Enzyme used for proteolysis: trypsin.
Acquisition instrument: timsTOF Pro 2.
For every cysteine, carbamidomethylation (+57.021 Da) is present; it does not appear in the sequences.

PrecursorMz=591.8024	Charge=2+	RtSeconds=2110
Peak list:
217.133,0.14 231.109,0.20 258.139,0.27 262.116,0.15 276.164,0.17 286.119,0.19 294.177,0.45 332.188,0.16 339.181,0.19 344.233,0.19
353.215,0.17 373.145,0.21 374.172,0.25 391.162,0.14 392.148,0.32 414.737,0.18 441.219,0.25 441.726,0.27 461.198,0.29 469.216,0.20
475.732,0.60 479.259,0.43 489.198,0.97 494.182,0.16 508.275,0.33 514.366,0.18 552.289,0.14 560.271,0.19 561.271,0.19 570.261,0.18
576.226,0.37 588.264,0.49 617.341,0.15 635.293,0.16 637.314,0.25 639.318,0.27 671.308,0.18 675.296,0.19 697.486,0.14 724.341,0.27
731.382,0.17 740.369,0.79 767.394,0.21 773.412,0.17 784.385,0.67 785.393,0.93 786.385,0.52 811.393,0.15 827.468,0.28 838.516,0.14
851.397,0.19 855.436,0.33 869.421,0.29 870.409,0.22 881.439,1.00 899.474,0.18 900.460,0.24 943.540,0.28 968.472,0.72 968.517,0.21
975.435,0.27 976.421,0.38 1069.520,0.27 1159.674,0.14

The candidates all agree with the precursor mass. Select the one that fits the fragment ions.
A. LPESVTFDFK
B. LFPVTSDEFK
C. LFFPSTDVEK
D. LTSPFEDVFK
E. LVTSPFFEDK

It's D: LTSPFEDVFK. Ion types: b and y; matched: 2 for A, 2 for B, 1 for C, 8 for D and 2 for E.

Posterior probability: 0.99
Matched peaks:
y_2	294.177
int PFE	374.172
y_7++	441.219
int SPFE	461.198
y_8-H2O++	475.732
int PFED	489.198
y_4	508.275
int PFEDV	588.264
y_5	637.314
y_6	784.385
y_7	881.439
y_8	968.472
y_9	1069.520